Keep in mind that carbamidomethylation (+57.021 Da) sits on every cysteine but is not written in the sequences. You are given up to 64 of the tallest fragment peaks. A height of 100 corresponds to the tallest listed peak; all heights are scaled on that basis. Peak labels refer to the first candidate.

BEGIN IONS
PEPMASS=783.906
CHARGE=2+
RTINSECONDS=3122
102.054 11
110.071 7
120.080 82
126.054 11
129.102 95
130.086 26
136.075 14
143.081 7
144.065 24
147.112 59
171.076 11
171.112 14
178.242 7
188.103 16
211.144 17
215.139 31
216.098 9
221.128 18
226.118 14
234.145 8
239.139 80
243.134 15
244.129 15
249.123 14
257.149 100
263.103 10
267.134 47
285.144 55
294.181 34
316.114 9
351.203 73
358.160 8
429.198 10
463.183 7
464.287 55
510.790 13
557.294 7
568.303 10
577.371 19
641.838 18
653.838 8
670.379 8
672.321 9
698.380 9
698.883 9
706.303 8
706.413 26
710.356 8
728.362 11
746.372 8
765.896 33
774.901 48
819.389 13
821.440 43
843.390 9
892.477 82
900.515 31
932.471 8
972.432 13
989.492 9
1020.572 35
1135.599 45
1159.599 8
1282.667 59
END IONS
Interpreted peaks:
m/z 147.112: y1 +K
m/z 294.181: y2 +F
m/z 351.203: y3 +G
m/z 464.287: y4 +L
m/z 577.371: y5 +I
m/z 706.413: y6 +E
m/z 821.440: y7 +D
m/z 892.477: y8 +A
m/z 1020.572: y9 +K
m/z 510.790: y9++
m/z 1135.599: y10 +D
m/z 568.303: y10++
m/z 1282.667: y11 +F
m/z 641.838: y11++
m/z 698.380: y12++ +L
m/z 285.144: b2 +[Acetyl]-EL
m/z 746.372: b6
m/z 129.102: y1-H2O
m/z 130.086: y1-NH3
m/z 267.134: b2-H2O
m/z 728.362: b6-H2O
m/z 843.390: b7-H2O
m/z 972.432: b8-H2O
m/z 144.065: a1
m/z 257.149: a2
m/z 774.901: precursor-H2O++
m/z 171.112: LG internal
m/z 215.139: EI-CO internal
m/z 243.134: EI internal
m/z 244.129: DK internal
m/z 263.103: FD internal
m/z 316.114: ADE internal
m/z 358.160: DEI internal
m/z 429.198: ADEI internal
m/z 102.054: imm E
m/z 120.080: imm F
m/z 698.883: y12++ isotope
Peptide call: [Acetyl]-ELFDKADEILGFK (confidence 80%) / something else (confidence 20%)

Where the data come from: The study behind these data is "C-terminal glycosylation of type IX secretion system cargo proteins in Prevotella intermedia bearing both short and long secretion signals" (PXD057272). Sample source (organism): Prevotella intermedia ATCC 25611 = DSM 20706. Sample conditions: strain: ATCC 25611; medium: brain-heart infusion and tryptic soy broth with hemin, vitamin K and cysteine; time: 24 h growth. enzyme=trypsin. Instrument of acquisition: Orbitrap Fusion Lumos.